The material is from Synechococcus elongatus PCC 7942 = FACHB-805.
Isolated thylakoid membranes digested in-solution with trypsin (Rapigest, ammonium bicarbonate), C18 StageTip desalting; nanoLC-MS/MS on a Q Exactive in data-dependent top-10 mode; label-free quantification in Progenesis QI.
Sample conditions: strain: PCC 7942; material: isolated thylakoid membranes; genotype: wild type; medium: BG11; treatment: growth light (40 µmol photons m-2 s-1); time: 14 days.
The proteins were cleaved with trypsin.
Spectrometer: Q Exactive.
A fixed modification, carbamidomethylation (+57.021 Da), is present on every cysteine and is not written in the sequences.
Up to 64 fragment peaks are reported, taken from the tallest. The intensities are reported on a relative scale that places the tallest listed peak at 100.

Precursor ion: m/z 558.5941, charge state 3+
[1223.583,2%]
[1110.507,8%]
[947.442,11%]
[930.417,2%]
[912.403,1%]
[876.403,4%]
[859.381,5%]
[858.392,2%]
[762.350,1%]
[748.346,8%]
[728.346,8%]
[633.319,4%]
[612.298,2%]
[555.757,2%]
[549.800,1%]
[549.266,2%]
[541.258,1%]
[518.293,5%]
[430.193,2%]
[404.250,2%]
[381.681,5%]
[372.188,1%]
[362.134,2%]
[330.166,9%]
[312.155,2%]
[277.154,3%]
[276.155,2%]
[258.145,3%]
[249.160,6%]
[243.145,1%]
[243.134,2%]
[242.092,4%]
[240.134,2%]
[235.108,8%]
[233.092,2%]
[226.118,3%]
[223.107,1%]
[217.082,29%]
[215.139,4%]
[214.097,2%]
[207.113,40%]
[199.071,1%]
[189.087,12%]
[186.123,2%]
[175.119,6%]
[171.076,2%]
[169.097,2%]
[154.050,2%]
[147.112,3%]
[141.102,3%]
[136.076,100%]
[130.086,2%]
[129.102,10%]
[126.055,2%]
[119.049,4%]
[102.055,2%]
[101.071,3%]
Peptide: AYSELYAQDDNKEK, firm, 99%
PTMs: none | Chemical formula: C72H108N18O28 | Bonds covered: 11 of 13 | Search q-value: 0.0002 | Observed mass: 1672.760 Da
Matched peaks: {"101.071": "imm. Q", "102.055": "imm. E", "129.102": "y1-H2O", "130.086": "y1-NH3", "136.076": "imm. Y", "147.112": "y1", "189.087": "int SE-CO", "199.071": "int SE-H2O", "207.113": "a2", "215.139": "int EL-CO", "217.082": "int SE", "235.108": "b2", "243.134": "int EL", "243.145": "int NK", "249.160": "int LY-CO", "258.145": "y2-H2O", "276.155": "y2", "277.154": "int LY", "312.155": "int SEL-H2O", "330.166": "int SEL", "372.188": "int NKE", "404.250": "y3", "430.193": "y7-NH3++", "518.293": "y4", "555.757": "y9++", "612.298": "y10++", "633.319": "y5", "748.346": "y6", "858.392": "y7-H2O", "859.381": "y7-NH3", "876.403": "y7", "930.417": "y8-NH3", "947.442": "y8", "1110.507": "y9", "1223.583": "y10"}